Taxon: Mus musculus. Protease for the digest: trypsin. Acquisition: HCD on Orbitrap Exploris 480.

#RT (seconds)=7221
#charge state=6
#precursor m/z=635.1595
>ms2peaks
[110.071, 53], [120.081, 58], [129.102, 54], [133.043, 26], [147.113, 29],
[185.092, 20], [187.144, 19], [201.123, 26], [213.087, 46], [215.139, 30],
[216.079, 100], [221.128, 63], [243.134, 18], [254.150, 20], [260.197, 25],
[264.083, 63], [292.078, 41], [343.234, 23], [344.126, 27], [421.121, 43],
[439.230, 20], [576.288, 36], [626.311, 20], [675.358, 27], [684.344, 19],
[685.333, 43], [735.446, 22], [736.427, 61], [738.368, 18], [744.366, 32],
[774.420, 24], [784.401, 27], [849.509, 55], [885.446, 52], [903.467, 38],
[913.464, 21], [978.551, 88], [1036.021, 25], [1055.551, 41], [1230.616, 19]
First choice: ISGWTQALPDMVVSHLFGKEEIHNNVEVVHTYR
Estimated confidence: 0.90
Competing matches: none in contention
Modifications: none; Calculated mass: 3804.9046 Da; Matched intensity: 27%; Protein's organism: Mus musculus; Precursor neutral mass: 3804.913 Da; Order not shown by the fragments: I1-S2, G3-A7, L8-L16, F17-I22, N24-V26, T31-R33
Peak identities: y3 = 439.230, y4 = 576.288, y5 = 675.358, y6 = 774.420, y7 = 903.467, y10 = 1230.616, y11^2 = 684.344, y17^2 = 1036.021, b2 = 201.123, b7 = 744.366, internal PDM = 344.126, immonium H = 110.071, immonium F = 120.081